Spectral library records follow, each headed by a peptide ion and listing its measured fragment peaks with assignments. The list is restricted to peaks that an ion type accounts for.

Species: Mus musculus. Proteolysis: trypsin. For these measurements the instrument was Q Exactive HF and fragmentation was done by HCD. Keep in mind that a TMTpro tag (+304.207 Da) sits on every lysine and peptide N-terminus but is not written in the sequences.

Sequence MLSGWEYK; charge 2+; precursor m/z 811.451
104.054|15 (imm(M))
136.076|13 (imm(Y))
159.092|7 (imm(W))
305.215|76 (whole tag)
408.261|23 (a1)
436.256|80 (b1)
451.321|100 (y1)
521.347|12 (a2)
549.341|31 (b2)
614.386|56 (y2)
636.374|23 (b3)
693.396|29 (b4)
743.429|31 (y3)
851.480|33 (a5)
879.476|29 (b5)
929.513|19 (y4)
980.523|10 (a6)
986.529|19 (y5)
1008.518|48 (b6)
1073.562|23 (y6)
1171.580|17 (b7)
1186.648|15 (y7)
Certainty: near certain

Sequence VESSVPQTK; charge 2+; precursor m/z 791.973
226.119|3 (internal PQ)
305.215|9 (whole tag)
327.167|2 (internal PQT)
376.289|9 (a1)
404.284|20 (b1)
451.321|14 (y1)
505.332|2 (a2)
533.328|13 (b2)
552.370|18 (y2)
592.365|2 (a3)
602.350|1 (b3-H2O)
620.359|13 (b3)
663.402|2 (y3-NH3)
679.398|6 (a4)
680.430|3 (y3)
689.382|15 (b4-H2O)
707.393|39 (b4)
759.473|5 (y4-H2O)
760.455|4 (y4-NH3)
777.483|100 (y4)
778.468|11 (a5)
782.967|2 (p-H2O++)
788.451|17 (b5-H2O)
806.462|33 (b5)
876.552|5 (y5)
963.583|3 (y6)
1031.574|3 (b7)
1050.617|4 (y7)
1132.621|1 (b8)
1179.659|3 (y8)
Certainty: near certain

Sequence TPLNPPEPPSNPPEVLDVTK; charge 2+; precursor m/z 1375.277
305.216|11 (whole tag)
324.156|21 (internal PPE)
406.263|65 (b1)
451.322|30 (y1)
552.370|11 (y2)
616.401|26 (b3)
651.438|12 (y3)
702.451|9 (a4)
730.446|100 (b4)
766.465|11 (y4)
827.499|9 (b5)
848.979|28 (y13++)
978.619|7 (y6)
1010.552|44 (y16++)
1204.717|7 (y8)
1301.766|67 (y9)
1696.948|13 (y13)
2020.096|8 (y16)
Certainty: near certain